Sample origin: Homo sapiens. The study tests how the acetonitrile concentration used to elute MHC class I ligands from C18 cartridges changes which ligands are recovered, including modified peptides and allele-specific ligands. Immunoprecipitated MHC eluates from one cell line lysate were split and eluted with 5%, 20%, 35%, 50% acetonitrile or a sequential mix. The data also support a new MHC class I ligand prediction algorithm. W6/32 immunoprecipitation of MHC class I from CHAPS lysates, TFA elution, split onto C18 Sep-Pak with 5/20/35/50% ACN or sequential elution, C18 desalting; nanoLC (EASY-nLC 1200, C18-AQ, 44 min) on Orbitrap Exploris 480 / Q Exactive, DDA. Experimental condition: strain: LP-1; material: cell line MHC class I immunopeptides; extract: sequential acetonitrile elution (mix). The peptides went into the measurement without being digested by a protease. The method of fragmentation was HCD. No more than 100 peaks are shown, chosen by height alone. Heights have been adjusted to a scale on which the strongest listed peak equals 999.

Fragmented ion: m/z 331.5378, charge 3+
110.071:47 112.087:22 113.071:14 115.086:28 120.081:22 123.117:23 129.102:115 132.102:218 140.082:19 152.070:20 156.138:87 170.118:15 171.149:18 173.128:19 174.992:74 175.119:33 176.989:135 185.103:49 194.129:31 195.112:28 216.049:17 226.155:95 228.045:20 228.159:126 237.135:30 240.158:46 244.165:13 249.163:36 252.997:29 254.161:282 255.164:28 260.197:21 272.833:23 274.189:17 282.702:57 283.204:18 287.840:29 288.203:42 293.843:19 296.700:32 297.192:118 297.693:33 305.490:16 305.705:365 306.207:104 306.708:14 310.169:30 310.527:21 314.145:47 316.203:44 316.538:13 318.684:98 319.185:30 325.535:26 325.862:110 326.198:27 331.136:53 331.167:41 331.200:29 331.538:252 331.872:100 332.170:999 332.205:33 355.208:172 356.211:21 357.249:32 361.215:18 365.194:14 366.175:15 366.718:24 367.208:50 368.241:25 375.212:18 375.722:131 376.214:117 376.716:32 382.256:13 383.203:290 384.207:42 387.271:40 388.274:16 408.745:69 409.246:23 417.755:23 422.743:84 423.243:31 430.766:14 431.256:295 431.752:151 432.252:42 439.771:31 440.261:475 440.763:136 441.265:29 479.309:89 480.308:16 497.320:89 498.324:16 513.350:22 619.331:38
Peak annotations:
- 112.09: imm. R-NH3
- 132.10: y1
- 226.16: int PK
- 237.14: b2-NH3
- 254.16: b2
- 255.16: b2 isotope
- 260.20: y2
- 297.19: y5-NH3(2+)
- 297.69: y5-NH3(2+) isotope
- 305.71: y5(2+)
- 306.21: y5(2+) isotope
- 306.71: y5(2+) 2nd isotope
- 310.17: b5-NH3(2+)
- 318.68: b5(2+)
- 319.19: b5(2+) isotope
- 325.54: precursor-H2O(3+)
- 325.86: precursor-NH3(3+)
- 326.20: precursor-NH3(3+) isotope
- 331.54: precursor(3+)
- 331.87: precursor(3+) isotope
- 332.21: precursor(3+) 2nd isotope
- 355.21: a3
- 356.21: a3 isotope
- 357.25: y3
- 365.19: b3-H2O
- 366.18: b3-NH3
- 367.21: b6(2+)
- 382.26: int RPK
- 383.20: b3
- 384.21: b3 isotope
- 422.74: b7-NH3(2+)
- 423.24: b7-NH3(2+) isotope
- 431.26: b7(2+)
- 479.31: int PRPK
- 480.31: int PRPK isotope
- 513.35: y4
- 619.33: b5-NH3
Proposed peptides:
  PREPRPKL: 0.99
Elemental formula: C44H77N15O11 | Cleavages seen: 6 of 7 | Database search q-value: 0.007 | Order taken from the database: P1-R2